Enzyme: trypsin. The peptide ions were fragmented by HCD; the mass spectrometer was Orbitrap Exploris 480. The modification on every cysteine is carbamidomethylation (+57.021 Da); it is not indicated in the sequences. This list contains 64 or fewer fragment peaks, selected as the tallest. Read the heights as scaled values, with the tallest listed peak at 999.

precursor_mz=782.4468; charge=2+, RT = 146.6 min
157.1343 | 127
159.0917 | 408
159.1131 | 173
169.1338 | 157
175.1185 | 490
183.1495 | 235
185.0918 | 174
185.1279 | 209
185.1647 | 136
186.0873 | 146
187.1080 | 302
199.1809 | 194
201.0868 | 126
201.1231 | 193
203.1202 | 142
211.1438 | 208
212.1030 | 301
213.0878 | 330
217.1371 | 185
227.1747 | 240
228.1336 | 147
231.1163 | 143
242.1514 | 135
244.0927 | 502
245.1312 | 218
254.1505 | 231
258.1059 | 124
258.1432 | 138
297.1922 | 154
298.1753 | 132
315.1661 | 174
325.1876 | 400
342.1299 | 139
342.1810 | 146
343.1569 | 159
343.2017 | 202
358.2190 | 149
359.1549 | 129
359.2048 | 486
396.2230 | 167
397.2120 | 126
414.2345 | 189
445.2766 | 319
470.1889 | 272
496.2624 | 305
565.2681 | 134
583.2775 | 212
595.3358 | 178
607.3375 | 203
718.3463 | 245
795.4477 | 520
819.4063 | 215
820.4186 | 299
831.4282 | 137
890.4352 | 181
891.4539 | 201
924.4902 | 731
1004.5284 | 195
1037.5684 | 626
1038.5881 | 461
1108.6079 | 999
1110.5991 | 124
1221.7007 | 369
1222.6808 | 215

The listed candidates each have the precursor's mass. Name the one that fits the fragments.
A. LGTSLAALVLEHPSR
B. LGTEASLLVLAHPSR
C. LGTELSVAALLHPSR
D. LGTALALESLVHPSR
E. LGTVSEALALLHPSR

Choice D, LGTALALESLVHPSR. A count of matched b and y ions gives 3 for A, 3 for B, 3 for C, 10 for D and 3 for E.

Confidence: near certain, 99%
Fragment annotation: {"175.12": "y1", "359.20": "y3", "496.26": "y4", "595.34": "y5", "795.45": "y7", "924.49": "y8", "1037.57": "y9", "1108.61": "y10", "1221.70": "y11", "343.20": "b4", "342.18": "y3-NH3", "254.15": "b3-H2O", "325.19": "b4-H2O"}